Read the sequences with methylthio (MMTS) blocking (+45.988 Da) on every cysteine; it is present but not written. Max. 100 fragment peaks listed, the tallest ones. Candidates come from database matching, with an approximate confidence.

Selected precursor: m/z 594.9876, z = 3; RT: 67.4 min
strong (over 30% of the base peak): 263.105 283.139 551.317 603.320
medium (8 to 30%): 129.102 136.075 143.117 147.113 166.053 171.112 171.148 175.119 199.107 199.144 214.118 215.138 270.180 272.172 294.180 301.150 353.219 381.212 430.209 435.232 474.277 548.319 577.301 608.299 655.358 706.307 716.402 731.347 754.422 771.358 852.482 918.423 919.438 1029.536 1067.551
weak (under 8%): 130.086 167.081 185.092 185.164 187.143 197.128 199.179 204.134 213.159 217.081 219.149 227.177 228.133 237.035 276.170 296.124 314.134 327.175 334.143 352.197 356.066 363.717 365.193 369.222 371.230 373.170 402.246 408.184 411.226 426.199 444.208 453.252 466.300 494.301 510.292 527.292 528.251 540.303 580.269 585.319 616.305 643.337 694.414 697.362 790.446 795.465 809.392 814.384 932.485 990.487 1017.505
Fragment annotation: y1 175.119; y3 474.277; y4 603.320; y5 716.402; y7 932.485; y8 1029.536; y11^2+ 697.362; b2 227.177; b4 527.292; b5 655.358; b6 754.422; b9 1067.551; a2 199.179; int(PSE-H2O) 296.124; int(PSE) 314.134; int(HQV) 365.193; immonium Y 136.075
Candidate peptides:
1. LLYHQVPSEIEGK[GG]R	90%
Modified residues: a diglycine remnant of ubiquitin on K13
Formula: C79H127N23O24
Monoisotopic mass: 1781.9424 Da
Mass error: -0.8 ppm
Cleavages seen: 10 of 13
Measured neutral mass: 1781.941 Da

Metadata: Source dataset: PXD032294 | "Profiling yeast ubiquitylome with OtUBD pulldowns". Taxonomy: Saccharomyces cerevisiae. The sample: material: whole cell lysate, affinity pulldown eluate; medium: YPD; time: mid-exponential phase. Protein digestion was performed with trypsin. Which instrument? Q Exactive.